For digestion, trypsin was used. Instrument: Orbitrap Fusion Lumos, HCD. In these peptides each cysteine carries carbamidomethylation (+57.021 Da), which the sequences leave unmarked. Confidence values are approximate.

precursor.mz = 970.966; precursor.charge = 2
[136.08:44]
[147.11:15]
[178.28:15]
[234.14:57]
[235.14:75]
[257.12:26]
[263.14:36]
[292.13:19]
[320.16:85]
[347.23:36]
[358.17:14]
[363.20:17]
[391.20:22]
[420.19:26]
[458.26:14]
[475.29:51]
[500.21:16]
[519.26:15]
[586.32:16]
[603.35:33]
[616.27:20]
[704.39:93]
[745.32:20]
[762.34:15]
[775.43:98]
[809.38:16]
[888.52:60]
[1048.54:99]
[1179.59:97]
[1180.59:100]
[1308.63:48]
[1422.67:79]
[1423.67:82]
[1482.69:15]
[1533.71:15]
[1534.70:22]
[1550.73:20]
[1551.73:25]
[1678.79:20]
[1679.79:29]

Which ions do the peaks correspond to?
136.08 immonium Y; 147.11 y1; 234.14 y2; 235.14 a2; 257.12 QQ internal; 263.14 b2; 292.13 YGA internal; 320.16 b3; 347.23 y3; 358.17 TQQ internal; 363.20 a4; 391.20 b4; 420.19 YGAQ internal; 458.26 y4-17; 475.29 y4; 519.26 b5; 586.32 y5-17; 603.35 y5; 616.27 b6-17; 704.39 y6; 745.32 b7-17; 762.34 b7; 775.43 y7; 888.52 y8; 1048.54 y9; 1179.59 y10; 1180.59 y10 iso1; 1308.63 y11; 1422.67 y12; 1423.67 y12 iso1; 1533.71 y13-17; 1534.70 y13-17 iso1; 1550.73 y13; 1551.73 y13 iso1; 1678.79 y15; 1679.79 y15 iso1

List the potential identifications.
VYGAQNEMCLATQQLSK - almost certain